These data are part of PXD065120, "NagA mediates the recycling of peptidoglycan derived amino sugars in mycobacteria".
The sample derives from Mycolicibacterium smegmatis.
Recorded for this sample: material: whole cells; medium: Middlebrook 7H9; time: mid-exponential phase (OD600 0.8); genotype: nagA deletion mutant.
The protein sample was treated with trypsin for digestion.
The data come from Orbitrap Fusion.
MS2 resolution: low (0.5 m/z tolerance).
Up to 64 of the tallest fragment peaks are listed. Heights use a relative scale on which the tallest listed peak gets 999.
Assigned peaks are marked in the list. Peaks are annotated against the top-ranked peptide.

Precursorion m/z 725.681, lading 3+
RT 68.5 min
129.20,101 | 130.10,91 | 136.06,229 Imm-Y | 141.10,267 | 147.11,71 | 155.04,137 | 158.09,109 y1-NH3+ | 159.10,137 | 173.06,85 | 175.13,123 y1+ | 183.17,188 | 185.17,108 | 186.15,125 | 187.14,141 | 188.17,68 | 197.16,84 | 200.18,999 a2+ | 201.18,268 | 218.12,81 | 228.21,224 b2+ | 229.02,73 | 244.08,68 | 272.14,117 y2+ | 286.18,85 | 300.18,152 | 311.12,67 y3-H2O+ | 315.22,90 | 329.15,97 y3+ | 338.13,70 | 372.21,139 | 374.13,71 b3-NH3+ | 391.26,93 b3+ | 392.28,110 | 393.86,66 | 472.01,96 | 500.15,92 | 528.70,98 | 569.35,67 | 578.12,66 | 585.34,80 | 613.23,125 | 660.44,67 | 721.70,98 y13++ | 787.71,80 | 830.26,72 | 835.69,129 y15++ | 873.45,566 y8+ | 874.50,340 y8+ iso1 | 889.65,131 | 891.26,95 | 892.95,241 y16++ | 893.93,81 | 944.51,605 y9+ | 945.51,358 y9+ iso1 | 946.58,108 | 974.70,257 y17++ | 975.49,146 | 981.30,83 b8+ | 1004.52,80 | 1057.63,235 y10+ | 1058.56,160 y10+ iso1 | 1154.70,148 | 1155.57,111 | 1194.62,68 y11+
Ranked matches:
- NLYDLDC(+57.02)SHIAPANVYGPR, probability 0.99
Modified residues: carbamidomethylation on C7
Elemental formula: C95H143N27O30S
Intensity explained: 54%
Bonds covered: 11 of 18
Organism: Mycolicibacterium smegmatis
Neutral mass: 2174.021 Da